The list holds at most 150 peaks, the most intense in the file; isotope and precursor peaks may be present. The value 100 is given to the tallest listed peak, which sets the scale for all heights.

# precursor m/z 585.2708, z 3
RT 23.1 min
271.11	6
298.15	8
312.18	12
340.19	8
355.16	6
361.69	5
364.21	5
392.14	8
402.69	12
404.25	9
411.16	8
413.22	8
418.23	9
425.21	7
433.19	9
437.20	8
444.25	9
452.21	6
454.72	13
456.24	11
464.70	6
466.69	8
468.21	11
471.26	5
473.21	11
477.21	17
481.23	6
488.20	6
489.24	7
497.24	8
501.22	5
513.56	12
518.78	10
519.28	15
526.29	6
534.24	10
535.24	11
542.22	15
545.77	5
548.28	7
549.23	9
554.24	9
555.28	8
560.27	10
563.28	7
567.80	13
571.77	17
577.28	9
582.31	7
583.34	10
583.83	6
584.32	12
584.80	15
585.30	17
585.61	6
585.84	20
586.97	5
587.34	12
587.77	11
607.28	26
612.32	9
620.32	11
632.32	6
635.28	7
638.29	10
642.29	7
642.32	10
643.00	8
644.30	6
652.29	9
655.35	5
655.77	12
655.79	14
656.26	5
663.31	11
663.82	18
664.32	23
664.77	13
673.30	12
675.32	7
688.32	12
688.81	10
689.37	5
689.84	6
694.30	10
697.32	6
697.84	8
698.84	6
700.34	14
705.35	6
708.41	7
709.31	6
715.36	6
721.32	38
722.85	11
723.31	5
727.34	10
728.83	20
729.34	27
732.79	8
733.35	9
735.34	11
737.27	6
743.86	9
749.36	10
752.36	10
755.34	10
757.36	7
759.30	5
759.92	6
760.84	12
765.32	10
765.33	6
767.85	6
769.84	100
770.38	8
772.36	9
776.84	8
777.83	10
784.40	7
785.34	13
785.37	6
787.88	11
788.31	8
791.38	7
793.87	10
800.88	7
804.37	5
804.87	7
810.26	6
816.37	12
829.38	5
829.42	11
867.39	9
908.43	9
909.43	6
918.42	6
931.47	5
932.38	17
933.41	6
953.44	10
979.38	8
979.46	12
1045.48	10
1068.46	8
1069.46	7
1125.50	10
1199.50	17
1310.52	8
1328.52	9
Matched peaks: y3 (404.25), y4 (519.28), y5 (620.32), y8 (953.44), y8++ (477.21), y9 (1068.46), y10 (1199.50), y11 (1328.52), y11++ (664.77), y12++ (721.32), y13++ (769.84), y13+++ (513.56), b14++ (804.37), y6-H2O (733.35), y8-H2O++ (468.21), y11-H2O (1310.52), y11-H2O++ (655.77), y11-NH3++ (656.26), y13-H2O++ (760.84), b14++ 13C (804.87), y9 13C (1069.46)
Interpretation: SKPIEMDSDMTDKEK
Estimated confidence: 99%
Chemical formula: C71H120N18O29S2; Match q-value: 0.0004; Measured neutral mass: 1752.791 Da; Peptide ends: one end was not made by the enzyme

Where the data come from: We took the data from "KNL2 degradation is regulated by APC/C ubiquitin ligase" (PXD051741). The sample was sourced from Arabidopsis thaliana. Sample conditions: extract: IgG bead affinity purification, in-gel tryptic digest. Digested with trypsin. What were the spectra measured on? maXis.